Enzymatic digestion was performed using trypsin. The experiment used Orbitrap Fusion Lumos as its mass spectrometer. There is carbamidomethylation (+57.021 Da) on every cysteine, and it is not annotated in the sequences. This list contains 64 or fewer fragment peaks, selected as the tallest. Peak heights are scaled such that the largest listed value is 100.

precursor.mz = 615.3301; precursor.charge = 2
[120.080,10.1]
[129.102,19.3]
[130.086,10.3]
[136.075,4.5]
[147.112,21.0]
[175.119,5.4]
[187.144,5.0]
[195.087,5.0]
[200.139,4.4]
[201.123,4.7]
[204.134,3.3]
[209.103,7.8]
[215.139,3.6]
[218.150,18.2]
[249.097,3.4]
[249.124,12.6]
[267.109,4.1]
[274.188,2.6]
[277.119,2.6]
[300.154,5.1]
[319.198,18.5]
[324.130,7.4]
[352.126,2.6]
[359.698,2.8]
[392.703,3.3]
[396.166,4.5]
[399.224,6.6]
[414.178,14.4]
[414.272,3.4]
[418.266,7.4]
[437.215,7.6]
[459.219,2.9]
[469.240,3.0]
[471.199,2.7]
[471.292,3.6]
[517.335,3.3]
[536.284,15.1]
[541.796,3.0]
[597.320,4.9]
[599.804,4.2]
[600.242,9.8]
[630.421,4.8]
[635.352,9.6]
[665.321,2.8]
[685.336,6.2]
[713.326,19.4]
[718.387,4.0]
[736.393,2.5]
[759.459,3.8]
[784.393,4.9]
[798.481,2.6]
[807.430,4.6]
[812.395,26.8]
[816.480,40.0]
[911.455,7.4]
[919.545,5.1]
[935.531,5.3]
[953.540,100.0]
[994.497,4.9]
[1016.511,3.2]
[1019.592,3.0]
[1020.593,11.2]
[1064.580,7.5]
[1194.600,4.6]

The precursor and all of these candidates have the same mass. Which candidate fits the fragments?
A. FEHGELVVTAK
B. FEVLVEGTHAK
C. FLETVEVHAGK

Answer: A
b and y ions matched to peaks: 17 for A, 5 for B and 3 for C.

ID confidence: 99%
Annotated peaks:
953.540 → y9
816.480 → y8
812.395 → b7
147.112 → y1
713.326 → b6
129.102 → y1-H2O
319.198 → y3
218.150 → y2
414.178 → b3
249.124 → a2
130.086 → y1-NH3
120.080 → F immonium
600.242 → b5
437.215 → internal-HGEL
1064.580 → y10-H2O
418.266 → y4
324.130 → internal-EHG
911.455 → b8
399.224 → internal-GELV
935.531 → y9-H2O
300.154 → internal-GEL
195.087 → internal-HG
994.497 → b9-H2O
630.421 → y6
201.123 → y2-NH3
396.166 → b3-H2O
200.139 → y2-H2O
267.109 → internal-EH
759.459 → y7
249.097 → internal-EH-H2O
517.335 → y5
541.796 → y10²⁺
471.199 → b4
277.119 → b2